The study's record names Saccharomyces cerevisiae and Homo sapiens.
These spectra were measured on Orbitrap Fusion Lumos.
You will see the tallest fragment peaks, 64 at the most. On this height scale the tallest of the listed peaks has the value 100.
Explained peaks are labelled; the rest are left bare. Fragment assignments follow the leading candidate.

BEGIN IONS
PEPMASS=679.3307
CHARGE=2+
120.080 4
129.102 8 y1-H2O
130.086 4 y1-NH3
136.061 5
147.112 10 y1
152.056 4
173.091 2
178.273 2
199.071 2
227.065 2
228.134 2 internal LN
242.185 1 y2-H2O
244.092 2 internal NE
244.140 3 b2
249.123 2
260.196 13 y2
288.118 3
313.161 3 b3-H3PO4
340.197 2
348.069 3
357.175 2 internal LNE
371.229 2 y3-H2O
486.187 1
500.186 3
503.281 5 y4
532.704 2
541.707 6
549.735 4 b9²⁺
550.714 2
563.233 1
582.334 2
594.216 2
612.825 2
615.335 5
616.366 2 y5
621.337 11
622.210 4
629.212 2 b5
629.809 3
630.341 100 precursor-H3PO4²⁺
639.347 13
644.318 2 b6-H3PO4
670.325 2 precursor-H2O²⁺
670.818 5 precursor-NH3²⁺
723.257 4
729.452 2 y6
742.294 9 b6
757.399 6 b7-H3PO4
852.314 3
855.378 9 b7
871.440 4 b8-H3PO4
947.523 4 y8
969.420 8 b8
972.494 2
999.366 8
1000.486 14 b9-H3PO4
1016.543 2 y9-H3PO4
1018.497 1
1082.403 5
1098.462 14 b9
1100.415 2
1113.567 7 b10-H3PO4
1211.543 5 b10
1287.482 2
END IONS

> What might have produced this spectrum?
  RSS[Phospho]SMLLNELK: probable, 90%

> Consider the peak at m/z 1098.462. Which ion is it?
The peak at m/z 1098.462 belongs to b9, i.e. the first 9 residues (RSSSMLLNE), charge 1+.